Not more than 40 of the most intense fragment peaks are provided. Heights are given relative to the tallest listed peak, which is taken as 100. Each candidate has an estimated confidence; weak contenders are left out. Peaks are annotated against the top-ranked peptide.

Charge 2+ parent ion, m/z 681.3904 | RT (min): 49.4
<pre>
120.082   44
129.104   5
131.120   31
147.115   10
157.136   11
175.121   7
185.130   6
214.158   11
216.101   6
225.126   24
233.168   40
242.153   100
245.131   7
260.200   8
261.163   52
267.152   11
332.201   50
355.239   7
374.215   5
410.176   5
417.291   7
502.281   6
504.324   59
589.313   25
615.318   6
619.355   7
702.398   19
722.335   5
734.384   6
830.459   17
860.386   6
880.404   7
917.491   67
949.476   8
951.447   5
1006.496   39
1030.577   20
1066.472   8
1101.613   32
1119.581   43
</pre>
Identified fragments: Imm-F at 120.082 | internal-LA-CO at 157.136 | y1 at 175.121 | internal-LA at 185.130 | internal-QL-CO at 214.158 | internal-SQ at 216.101 | a2 at 233.168 | internal-QL at 242.153 | b2 at 261.163 | b3 at 332.201 | y3 at 374.215 | y4 at 502.281 | y5 at 589.313 | y6 at 702.398 | y7 at 830.459 | y8 at 917.491 | y9 at 1030.577 | y10 at 1101.613
Peptide call: FLAISQLSQQAR
Certainty: very strong, 99%
Next best: -
Mods: none
Elemental formula: C60H100N18O18
Precursor error: +14.6 ppm
Explained intensity: 62%
Cleavages seen: 9 of 11
Measured neutral mass: 1360.766 Da

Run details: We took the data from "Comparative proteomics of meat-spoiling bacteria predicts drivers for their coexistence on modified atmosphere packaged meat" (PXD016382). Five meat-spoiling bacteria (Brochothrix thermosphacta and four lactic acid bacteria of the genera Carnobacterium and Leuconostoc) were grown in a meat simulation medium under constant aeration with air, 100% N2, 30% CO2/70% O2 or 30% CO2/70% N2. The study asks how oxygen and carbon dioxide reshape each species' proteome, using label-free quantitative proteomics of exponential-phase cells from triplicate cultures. Sample details: material: bacterial cells; medium: meat simulation medium; time: exponential growth phase. Peptides were produced with trypsin as the protease. The peptide ions were fragmented by HCD; the mass spectrometer was Q Exactive HF-X.